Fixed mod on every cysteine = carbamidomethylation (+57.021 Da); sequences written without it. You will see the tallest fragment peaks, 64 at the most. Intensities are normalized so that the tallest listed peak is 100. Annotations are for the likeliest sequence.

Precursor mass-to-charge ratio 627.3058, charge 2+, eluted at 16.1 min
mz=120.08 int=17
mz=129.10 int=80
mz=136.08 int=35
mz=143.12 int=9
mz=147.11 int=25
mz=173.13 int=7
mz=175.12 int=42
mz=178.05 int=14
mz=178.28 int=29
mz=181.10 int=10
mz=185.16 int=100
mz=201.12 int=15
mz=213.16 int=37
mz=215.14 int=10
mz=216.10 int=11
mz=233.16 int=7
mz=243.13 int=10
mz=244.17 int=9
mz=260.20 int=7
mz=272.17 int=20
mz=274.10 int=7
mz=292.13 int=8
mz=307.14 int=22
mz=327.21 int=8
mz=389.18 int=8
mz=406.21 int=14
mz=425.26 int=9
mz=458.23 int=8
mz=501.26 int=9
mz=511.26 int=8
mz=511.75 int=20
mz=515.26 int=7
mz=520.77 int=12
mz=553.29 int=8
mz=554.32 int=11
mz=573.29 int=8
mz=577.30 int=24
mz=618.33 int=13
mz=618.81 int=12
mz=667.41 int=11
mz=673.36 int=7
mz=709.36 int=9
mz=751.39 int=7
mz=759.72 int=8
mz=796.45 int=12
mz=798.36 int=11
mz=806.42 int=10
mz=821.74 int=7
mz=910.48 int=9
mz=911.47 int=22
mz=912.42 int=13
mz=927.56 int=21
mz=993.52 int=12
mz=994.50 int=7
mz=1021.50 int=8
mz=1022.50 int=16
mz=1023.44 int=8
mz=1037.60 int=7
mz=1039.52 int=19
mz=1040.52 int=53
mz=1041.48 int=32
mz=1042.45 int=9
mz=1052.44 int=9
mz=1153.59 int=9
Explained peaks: immonium F at 120.08, y1-H2O at 129.10, y1 at 147.11, a2 at 185.16, b2 at 213.16, y2 at 307.14, y3-NH3 at 389.18, y3 at 406.21, y7 at 798.36, y9-H2O at 1023.44
Interpretation: LVENGGMFVCK
Assignment confidence: near certain
PTMs: only the fixed ones; Calculated mass: 1252.5944 Da; Precursor mass error: +2.1 ppm; Intensity explained: 31%; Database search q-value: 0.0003; From protein: Transcription elongation factor SPT5 (Supt5h, O55201); Order not fixed by the main ion series: L1-V2, E3-N4, G5-F8

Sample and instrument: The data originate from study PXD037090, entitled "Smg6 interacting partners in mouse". The specimen is from Mus musculus. Peptides were generated by digestion with trypsin. Instrument used: LTQ Orbitrap Elite. Fragmentation used: HCD.